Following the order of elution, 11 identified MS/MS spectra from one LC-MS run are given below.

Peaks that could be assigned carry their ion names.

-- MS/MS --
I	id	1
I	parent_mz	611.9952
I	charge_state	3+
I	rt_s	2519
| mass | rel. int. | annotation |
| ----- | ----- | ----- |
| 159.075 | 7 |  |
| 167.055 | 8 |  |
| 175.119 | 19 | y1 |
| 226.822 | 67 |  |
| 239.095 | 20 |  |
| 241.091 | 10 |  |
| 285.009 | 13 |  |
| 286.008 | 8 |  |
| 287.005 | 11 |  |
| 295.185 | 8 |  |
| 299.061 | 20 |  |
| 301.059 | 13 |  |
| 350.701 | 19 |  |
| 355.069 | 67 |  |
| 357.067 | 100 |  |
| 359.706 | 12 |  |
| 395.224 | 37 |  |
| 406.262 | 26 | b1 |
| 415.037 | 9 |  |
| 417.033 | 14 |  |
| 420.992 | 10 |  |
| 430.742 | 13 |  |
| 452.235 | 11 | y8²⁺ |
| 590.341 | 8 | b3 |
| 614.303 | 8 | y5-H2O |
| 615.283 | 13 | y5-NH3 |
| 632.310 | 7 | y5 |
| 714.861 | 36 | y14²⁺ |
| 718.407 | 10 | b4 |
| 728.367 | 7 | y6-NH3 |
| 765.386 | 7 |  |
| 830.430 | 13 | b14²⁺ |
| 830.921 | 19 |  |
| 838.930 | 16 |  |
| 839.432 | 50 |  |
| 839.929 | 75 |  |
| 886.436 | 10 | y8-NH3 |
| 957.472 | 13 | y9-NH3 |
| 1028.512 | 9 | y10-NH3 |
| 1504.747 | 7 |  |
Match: (+304.21)-TPSQAAASAIGERDR (confidence 90%)

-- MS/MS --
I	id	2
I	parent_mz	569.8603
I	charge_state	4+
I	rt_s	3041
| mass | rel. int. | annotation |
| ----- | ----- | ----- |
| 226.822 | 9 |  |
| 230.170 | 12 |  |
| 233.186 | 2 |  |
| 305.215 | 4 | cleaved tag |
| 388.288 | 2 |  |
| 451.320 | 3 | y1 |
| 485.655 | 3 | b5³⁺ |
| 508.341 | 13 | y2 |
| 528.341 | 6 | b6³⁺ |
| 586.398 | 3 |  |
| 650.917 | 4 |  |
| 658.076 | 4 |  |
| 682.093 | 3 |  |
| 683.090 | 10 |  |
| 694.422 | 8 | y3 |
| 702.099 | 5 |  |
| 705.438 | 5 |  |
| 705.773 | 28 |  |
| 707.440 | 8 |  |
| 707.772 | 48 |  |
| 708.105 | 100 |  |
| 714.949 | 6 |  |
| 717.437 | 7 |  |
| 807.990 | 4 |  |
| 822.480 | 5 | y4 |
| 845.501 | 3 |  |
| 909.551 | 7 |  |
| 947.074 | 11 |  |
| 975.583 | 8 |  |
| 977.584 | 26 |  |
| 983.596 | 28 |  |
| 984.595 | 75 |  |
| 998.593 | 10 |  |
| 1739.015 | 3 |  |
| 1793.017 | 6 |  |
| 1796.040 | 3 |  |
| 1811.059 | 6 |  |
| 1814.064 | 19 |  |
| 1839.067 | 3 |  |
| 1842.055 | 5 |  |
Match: (+304.21)-GK(+304.21)VK(+304.21)EQWGK(+304.21) (confidence 90%)

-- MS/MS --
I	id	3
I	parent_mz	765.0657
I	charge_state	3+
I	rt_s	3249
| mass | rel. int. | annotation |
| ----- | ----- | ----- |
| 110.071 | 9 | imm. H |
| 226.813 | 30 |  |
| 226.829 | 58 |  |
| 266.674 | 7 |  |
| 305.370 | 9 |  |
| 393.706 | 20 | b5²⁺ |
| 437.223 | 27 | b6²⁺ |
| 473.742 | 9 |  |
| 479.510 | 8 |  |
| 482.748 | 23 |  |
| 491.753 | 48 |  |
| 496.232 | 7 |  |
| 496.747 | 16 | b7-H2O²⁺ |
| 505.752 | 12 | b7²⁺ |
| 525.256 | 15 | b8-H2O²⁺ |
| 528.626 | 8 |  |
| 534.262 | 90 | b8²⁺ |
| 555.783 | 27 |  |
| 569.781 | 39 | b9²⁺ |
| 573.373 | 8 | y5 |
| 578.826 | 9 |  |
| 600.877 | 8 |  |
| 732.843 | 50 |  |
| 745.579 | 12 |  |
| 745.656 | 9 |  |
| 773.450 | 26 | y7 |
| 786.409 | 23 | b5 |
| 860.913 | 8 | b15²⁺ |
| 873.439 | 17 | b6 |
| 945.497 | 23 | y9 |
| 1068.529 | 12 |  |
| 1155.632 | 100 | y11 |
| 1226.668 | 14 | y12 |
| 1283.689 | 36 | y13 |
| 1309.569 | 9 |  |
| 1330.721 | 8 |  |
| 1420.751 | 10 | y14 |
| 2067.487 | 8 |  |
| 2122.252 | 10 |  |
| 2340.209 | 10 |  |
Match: (+304.21)-AGTHDSHGAPLGDAEIALTR (confidence 90%)

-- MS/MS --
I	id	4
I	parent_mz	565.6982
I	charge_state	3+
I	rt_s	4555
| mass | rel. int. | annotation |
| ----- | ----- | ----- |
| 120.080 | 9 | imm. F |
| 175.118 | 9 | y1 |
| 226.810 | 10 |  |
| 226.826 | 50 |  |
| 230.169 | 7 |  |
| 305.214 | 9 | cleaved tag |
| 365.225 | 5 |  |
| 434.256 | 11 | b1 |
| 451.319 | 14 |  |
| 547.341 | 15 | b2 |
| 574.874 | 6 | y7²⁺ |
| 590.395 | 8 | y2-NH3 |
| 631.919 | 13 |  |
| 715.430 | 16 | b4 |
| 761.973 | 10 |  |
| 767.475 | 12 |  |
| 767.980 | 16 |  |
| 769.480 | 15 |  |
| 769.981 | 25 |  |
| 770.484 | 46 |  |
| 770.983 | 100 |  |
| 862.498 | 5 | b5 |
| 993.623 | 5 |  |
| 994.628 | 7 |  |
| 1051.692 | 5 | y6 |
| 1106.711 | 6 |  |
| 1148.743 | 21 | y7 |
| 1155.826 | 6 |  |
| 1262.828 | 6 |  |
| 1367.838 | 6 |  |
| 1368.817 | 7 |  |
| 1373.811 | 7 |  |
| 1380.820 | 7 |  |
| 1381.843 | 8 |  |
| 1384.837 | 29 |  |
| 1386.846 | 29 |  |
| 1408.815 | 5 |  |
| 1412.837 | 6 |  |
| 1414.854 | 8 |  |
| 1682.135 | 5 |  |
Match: (+304.21)-ELPAFIIK(+304.21)R (confidence 99%)

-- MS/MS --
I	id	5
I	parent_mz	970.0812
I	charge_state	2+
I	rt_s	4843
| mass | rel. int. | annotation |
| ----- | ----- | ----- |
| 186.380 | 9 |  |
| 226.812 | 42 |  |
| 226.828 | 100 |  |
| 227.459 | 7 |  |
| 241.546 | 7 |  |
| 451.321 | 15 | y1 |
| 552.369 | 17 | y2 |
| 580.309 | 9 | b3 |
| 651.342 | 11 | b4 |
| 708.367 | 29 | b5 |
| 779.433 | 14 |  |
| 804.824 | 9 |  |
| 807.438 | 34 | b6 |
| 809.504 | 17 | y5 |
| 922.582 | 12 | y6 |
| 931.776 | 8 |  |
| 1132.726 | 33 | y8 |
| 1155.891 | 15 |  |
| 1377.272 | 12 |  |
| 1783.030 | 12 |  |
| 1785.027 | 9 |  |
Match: (+304.21)-GMSAGVPILGTVTK(+304.21) (confidence 99%)

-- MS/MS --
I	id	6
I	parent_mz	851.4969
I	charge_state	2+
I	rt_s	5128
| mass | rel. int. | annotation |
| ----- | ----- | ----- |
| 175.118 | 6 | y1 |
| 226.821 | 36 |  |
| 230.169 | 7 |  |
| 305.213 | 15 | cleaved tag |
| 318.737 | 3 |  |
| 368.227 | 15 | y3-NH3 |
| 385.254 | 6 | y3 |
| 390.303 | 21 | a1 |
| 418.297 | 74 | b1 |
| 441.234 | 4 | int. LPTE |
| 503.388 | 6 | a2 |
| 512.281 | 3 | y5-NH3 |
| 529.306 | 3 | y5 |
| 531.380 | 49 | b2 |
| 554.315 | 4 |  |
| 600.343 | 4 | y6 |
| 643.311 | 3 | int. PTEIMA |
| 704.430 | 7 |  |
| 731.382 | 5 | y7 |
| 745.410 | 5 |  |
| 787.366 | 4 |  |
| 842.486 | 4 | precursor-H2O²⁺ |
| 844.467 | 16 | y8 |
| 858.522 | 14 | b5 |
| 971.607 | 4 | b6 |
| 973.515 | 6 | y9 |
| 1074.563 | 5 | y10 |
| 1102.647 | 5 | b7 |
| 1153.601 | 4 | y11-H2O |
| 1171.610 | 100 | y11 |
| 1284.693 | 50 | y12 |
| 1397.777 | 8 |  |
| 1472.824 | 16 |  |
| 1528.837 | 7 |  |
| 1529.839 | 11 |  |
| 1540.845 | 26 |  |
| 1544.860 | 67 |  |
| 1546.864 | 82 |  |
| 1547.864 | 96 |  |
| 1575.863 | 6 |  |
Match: (+304.21)-LLPTEIMAGSPIR (confidence 99%)

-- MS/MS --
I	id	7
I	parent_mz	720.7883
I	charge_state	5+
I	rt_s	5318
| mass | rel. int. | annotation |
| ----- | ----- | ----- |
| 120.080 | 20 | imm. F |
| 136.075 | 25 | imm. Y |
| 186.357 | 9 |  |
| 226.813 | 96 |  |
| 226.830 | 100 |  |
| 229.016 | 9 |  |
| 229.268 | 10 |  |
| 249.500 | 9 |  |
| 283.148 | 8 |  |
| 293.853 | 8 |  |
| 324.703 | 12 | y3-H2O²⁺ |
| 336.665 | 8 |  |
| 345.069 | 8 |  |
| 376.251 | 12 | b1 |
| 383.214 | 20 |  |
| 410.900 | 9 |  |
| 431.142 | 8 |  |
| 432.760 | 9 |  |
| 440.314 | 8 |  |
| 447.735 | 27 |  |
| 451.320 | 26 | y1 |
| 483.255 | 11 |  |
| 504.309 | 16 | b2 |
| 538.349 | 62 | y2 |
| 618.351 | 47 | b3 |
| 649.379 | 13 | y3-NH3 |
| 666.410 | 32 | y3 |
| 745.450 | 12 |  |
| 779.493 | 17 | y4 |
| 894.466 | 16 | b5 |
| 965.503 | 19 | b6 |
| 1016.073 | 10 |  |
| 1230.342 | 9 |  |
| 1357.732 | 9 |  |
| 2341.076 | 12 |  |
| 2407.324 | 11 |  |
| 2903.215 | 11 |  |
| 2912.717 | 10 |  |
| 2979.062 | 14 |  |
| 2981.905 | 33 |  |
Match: (+304.21)-AQNFEAVAQYQFDFGLRPSLAYLQSK(+304.21) (confidence 90%)

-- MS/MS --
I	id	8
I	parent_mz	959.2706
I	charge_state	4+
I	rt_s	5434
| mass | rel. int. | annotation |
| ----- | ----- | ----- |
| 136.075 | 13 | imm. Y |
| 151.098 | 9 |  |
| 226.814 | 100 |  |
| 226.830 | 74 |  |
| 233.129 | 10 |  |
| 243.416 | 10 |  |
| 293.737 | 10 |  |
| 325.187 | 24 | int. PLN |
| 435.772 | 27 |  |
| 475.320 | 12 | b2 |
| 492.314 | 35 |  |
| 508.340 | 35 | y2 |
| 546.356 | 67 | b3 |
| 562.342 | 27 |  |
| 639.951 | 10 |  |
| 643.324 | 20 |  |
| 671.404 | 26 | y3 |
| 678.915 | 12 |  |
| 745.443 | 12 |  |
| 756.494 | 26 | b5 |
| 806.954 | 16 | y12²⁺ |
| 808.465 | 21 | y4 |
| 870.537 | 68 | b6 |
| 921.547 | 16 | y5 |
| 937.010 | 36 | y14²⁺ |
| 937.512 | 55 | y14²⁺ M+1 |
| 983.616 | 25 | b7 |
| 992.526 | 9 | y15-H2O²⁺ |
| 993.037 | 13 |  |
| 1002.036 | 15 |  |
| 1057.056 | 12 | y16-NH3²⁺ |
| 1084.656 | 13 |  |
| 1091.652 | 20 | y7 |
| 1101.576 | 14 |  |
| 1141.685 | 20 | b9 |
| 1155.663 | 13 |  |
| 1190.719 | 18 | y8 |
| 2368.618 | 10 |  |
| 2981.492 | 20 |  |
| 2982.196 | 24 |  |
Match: (+304.21)-IGAPLNITGLTDYAQEPYYSTAVGLLHYGK(+304.21) (confidence 99%)

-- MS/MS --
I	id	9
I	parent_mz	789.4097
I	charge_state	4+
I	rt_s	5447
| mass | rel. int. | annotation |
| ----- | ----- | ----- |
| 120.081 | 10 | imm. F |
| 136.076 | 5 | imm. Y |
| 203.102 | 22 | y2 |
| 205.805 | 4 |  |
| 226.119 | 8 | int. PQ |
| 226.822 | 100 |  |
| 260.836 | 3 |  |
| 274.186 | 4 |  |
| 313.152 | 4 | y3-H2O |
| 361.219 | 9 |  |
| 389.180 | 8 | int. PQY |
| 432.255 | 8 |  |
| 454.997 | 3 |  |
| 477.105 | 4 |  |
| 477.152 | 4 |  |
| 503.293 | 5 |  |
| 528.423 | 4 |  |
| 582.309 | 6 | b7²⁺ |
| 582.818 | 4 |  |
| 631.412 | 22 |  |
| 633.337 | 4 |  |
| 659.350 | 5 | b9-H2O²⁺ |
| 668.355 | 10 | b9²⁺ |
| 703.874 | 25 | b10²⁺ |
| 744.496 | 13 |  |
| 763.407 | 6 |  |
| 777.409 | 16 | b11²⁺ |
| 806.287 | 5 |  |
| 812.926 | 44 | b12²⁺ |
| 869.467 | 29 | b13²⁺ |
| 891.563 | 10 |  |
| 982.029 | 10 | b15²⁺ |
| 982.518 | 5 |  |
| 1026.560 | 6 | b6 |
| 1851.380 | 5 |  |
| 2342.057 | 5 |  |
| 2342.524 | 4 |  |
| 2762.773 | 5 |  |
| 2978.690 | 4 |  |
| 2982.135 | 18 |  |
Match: (+304.21)-YYNPAIHTAAFALPQYLQDALASQPS (confidence 90%)

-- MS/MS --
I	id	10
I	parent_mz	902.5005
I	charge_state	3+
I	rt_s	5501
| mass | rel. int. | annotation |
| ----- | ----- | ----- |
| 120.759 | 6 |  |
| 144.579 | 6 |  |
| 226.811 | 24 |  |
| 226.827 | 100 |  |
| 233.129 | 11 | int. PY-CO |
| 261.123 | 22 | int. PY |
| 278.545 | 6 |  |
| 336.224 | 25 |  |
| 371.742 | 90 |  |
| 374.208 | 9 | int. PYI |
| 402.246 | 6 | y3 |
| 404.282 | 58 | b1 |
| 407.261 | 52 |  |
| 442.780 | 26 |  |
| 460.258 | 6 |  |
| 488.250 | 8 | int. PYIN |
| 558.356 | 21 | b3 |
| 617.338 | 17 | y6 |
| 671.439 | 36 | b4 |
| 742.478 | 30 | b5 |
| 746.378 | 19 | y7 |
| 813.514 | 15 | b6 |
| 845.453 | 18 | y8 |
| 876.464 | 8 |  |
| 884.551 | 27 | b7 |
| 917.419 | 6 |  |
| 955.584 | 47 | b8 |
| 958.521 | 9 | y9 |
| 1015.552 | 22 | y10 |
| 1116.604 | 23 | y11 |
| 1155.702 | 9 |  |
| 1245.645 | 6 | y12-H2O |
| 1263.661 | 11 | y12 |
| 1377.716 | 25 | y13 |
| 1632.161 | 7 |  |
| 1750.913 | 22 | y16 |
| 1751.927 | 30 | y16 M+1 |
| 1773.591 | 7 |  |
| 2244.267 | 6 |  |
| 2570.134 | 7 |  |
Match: (+304.21)-VPGIAAAAPYINFTGLVESGANLR (confidence 99%)

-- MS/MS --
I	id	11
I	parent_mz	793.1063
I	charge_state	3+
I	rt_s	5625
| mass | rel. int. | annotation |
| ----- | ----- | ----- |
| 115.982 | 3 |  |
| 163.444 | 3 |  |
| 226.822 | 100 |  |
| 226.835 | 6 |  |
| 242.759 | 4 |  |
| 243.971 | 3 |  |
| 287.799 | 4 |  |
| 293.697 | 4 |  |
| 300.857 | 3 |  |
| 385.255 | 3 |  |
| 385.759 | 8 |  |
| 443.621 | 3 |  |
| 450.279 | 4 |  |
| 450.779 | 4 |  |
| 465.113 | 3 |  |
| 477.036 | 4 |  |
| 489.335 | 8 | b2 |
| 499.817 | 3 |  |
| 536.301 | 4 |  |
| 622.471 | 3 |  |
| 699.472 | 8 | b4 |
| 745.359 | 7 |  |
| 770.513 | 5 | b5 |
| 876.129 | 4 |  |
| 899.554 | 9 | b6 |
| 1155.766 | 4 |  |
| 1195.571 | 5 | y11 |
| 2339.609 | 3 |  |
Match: (+304.21)-LAPLAEVLASGETNLFNSAR (confidence 90%)

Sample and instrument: enzyme=trypsin. The instrument was Orbitrap Fusion Lumos.